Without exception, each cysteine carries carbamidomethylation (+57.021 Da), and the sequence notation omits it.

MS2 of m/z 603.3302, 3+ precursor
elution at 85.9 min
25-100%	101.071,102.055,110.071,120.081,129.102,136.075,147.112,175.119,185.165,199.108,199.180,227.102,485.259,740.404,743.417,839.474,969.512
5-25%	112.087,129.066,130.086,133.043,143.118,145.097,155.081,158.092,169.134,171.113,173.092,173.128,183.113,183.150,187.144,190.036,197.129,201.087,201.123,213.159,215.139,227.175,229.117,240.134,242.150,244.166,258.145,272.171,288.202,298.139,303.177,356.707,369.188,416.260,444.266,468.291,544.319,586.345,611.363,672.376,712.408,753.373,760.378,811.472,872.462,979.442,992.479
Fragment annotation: 175.119: y1, 303.177: y2, 416.260: y3, 544.319: y4, 672.376: y5, 743.417: y6, 872.462: y7, 969.512: y8, 485.259: y8++, 611.363: b6, 740.404: b7, 839.474: b8, 158.092: y1-NH3, 712.408: a7, 811.472: a8, 298.139: int(PEA), 101.071: imm(Q), 102.055: imm(E), 112.087: imm(R-NH3)
Candidate: GRQLGVEVPEAQQLQR
Reliability: very high
Elemental formula: C76H130N26O25
Calculated monoisotopic mass: 1806.9700 Da
Bond coverage: 10 of 15
Protein: Lysine-specific demethylase 5C (KDM5C, P41229)
Species: Homo sapiens
Neutral mass: 1806.969 Da
Residues the ladder does not order: G1-V6

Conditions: Taxon: Homo sapiens. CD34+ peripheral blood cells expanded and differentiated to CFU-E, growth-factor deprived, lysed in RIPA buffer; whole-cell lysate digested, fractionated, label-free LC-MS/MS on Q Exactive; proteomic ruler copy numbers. Sample details: strain: primary erythroid progenitor (CFU-E) cells; material: whole cell lysate; clinical group: healthy donor; treatment: unstimulated, growth factor deprived; method: label-free LC-MS/MS, Q Exactive. The digest was prepared with trypsin. How were the ions fragmented? By HCD.